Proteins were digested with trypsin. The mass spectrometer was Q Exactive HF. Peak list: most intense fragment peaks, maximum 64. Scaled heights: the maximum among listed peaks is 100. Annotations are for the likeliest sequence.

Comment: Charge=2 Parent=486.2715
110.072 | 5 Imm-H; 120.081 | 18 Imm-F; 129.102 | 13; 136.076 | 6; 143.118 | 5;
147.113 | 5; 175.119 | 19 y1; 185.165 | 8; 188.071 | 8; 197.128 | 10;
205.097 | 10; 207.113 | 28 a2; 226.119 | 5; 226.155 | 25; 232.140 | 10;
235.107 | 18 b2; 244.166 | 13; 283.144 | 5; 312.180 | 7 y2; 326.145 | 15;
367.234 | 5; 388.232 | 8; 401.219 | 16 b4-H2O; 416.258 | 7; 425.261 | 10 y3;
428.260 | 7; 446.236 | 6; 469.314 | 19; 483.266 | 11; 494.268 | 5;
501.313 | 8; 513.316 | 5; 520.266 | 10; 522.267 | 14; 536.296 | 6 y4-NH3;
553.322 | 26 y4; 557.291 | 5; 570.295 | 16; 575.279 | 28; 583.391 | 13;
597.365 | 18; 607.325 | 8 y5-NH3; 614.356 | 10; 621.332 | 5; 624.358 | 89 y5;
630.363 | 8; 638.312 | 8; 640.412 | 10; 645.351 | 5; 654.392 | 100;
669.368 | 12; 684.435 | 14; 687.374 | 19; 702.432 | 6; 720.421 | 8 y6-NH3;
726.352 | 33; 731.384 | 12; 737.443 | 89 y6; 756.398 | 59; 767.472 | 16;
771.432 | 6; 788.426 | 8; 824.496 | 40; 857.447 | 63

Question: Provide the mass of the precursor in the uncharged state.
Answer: First m/z − 1.00728, then × 2: 970.528 Da.

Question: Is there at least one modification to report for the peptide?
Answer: No, there is none to report.

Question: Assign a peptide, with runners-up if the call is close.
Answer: SFLAQLHR
Chance of being right: 90%

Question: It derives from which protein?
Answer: Uncharacterized protein (PPAR00522_LOCUS15296, A0A7S0V633, Polytomella parva), residues 146 to 153.

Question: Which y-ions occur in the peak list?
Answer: y1, y2, y3, y4, y5 and y6.